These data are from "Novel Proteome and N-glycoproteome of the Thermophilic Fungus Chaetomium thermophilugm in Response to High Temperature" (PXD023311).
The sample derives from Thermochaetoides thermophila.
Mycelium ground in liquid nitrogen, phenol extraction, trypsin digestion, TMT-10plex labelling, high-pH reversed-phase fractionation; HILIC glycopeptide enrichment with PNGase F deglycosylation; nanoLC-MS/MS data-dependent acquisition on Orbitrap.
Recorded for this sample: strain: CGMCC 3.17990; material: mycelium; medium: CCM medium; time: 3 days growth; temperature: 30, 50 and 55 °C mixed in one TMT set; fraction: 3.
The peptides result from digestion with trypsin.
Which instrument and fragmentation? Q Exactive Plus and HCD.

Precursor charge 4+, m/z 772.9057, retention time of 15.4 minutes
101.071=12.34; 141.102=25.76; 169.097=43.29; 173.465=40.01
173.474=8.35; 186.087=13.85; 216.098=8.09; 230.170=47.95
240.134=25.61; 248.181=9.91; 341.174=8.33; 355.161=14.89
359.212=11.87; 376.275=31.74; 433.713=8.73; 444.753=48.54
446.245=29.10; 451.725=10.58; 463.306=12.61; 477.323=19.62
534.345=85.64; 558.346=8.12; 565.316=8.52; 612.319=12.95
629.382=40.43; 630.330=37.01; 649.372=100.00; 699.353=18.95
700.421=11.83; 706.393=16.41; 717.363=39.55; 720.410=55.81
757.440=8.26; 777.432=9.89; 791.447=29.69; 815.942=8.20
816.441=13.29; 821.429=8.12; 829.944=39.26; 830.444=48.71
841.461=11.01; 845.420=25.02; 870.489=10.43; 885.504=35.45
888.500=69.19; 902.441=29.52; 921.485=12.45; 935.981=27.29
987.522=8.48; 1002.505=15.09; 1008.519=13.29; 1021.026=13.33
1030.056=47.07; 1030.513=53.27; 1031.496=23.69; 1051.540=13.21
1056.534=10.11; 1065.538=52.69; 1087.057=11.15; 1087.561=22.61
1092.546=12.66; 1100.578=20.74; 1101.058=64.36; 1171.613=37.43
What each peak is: {"101.071": "imm Q", "141.102": "int AP-CO", "169.097": "int AP", "186.087": "int QG", "216.098": "int SQ", "230.170": "cleaved tag", "240.134": "int AAP", "355.161": "int PAAN[+0.9840]", "359.212": "b1", "376.275": "y1", "444.753": "y7++", "446.245": "b2", "477.323": "y2", "534.345": "y3", "612.319": "b4-H2O", "629.382": "int PSSK[+229.1629]", "630.330": "b4", "649.372": "y4", "699.353": "b5-H2O", "717.363": "b5", "720.410": "y5", "791.447": "y6", "821.429": "b12-NH3++", "829.944": "b12++", "830.444": "b12++ 13C", "841.461": "int PSSK[+229.1629]PD", "845.420": "b6", "870.489": "y7-H2O", "888.500": "y7", "902.441": "b7", "935.981": "b14++", "1030.056": "y17++", "1056.534": "b17-H2O++", "1065.538": "b17++", "1092.546": "b18-NH3++", "1100.578": "y10-NH3", "1101.058": "b18++"}
Best hit: [+229.1629]-ESPSSQGQPSSK[+229.1629]PDTSAAPAAN[+0.9840]GTK[+229.1629] (prob. 99%)
Elemental formula: C121[13C]12H217N32[15N]3O48
Calculated monoisotopic mass: 3087.5929 Da
Error: +0.3 ppm
Bonds covered: 17 of 24
Species: Chaetomium thermophilum
Neutral mass: 3087.594 Da
Order taken from the database: P3-S4, P9-K12, P13-D14, T15-A17